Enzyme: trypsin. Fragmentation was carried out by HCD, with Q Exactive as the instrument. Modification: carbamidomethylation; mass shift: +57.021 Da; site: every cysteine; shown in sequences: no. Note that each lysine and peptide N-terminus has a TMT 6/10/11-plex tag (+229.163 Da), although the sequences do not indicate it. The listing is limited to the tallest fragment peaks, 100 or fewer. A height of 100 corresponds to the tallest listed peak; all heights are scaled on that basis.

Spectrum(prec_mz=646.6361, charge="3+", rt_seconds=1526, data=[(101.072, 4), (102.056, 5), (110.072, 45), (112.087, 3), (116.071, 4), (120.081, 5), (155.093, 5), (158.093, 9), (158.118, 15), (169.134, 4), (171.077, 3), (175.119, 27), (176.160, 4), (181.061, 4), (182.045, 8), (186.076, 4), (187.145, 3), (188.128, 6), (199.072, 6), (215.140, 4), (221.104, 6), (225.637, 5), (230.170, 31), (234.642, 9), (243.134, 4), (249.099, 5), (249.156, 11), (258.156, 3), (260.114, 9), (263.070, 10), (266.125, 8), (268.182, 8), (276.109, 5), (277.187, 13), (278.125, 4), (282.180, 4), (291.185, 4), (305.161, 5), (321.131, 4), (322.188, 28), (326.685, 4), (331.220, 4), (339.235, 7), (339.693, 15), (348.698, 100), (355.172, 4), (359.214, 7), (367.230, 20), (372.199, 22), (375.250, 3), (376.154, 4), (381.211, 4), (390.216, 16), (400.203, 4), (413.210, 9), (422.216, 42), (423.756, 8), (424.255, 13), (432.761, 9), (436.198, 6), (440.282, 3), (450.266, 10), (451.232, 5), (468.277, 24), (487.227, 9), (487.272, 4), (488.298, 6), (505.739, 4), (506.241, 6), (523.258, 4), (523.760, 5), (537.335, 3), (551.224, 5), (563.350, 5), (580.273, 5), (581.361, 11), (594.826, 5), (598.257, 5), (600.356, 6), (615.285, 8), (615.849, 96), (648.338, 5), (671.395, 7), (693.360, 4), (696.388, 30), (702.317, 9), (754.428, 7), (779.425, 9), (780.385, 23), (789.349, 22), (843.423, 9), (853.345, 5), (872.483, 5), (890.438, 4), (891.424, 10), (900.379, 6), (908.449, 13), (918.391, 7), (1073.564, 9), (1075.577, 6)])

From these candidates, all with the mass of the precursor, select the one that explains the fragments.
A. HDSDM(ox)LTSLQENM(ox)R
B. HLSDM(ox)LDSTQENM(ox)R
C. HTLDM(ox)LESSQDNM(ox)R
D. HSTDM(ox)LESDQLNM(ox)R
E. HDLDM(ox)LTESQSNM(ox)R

Chosen: C (HTLDM(ox)LESSQDNM(ox)R).

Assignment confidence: 0.99
Fragment assignments: {"348.698": "b4^2", "110.072": "imm. H", "422.216": "b5^2", "230.170": "cleaved tag", "696.388": "b4", "175.119": "y1", "468.277": "b2", "789.349": "y7-CH4SO", "372.199": "y3-CH4SO", "367.230": "b1", "339.693": "b4-H2O^2", "581.361": "b3", "450.266": "b2-H2O", "702.317": "y6-CH4SO", "158.093": "y1-NH3", "487.227": "y4-CH4SO", "234.642": "b2^2", "779.425": "b5-CH4SO", "843.423": "b5", "413.210": "b5-H2O^2", "615.285": "y5-CH4SO", "918.391": "y8-CH4SO", "339.235": "a1", "436.198": "y3", "853.345": "y7", "551.224": "y4", "102.056": "imm. E", "225.637": "b2-H2O^2", "563.350": "b3-H2O", "291.185": "b3^2", "282.180": "b3-H2O^2", "376.154": "internal LDM(ox)", "101.072": "imm. Q", "258.156": "y2-CH4SO", "112.087": "imm. R-NH3", "440.282": "a2"}